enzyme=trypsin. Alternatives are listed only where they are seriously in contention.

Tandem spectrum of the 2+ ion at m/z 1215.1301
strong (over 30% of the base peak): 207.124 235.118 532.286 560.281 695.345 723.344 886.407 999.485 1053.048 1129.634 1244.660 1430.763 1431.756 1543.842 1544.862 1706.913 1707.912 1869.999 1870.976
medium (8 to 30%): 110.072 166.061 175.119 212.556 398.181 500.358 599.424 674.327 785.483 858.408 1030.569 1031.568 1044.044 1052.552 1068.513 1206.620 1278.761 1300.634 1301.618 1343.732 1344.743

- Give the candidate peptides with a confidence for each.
  (pyro)-QTIPHYYLSVDVNMGEVLLVR (0.99)

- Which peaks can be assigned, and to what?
  110.072 -> imm. H, 175.119 -> y1, 207.124 -> PH-CO internal, 235.118 -> PH internal, 398.181 -> PHY internal, 500.358 -> y4, 532.286 -> a5, 560.281 -> b5, 599.424 -> y5, 674.327 -> PHYYL internal, 695.345 -> a6, 723.344 -> b6, 785.483 -> y7, 858.408 -> a7, 886.407 -> b7, 999.485 -> b8, 1030.569 -> y9, 1031.568 -> y9 13C, 1044.044 -> y18-NH3++, 1052.552 -> y18++, 1068.513 -> b9-H2O, 1129.634 -> y10, 1206.620 -> precursor-NH3++, 1244.660 -> y11, 1300.634 -> b11, 1301.618 -> b11 13C, 1343.732 -> y12, 1344.743 -> y12 13C, 1430.763 -> y13, 1431.756 -> y13 13C, 1543.842 -> y14, 1544.862 -> y14 13C, 1706.913 -> y15, 1707.912 -> y15 13C, 1869.999 -> y16, 1870.976 -> y16 13C

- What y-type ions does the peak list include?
  y1, y4, y5, y7, y9, y10, y11, y12, y13, y14, y15, y16 and y18.

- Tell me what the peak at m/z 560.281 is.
  The peak at m/z 560.281 belongs to b5, i.e. the first 5 residues (QTIPH), charge 1+.

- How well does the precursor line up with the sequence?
  Error in ppm: -0.2 (calculated m/z 1215.1303).